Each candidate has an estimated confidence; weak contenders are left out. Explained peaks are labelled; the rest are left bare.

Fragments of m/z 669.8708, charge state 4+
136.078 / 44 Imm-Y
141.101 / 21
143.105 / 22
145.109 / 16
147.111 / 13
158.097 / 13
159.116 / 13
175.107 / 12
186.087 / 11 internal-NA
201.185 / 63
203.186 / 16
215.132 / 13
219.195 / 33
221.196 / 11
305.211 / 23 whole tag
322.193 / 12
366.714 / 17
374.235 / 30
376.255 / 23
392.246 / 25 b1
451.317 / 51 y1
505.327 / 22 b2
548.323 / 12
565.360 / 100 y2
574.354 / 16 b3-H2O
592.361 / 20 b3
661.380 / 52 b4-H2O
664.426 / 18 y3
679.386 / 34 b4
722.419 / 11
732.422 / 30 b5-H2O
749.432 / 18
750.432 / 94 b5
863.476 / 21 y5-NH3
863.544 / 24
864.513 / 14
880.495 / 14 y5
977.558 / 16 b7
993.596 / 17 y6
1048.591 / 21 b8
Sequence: [+304.2054]-SLSSAINASTGNYLLESVNK[+304.2054]
Conf.: 99%
Calculated mass: 2675.4591 Da
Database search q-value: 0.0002
Observed mass: 2675.454 Da

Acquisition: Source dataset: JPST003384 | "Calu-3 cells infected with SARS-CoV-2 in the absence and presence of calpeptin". Sample species: Homo sapiens. The sample: strain: Calu-3; material: cells. The proteins underwent trypsin digestion. The measurements were made on TripleTOF 5600.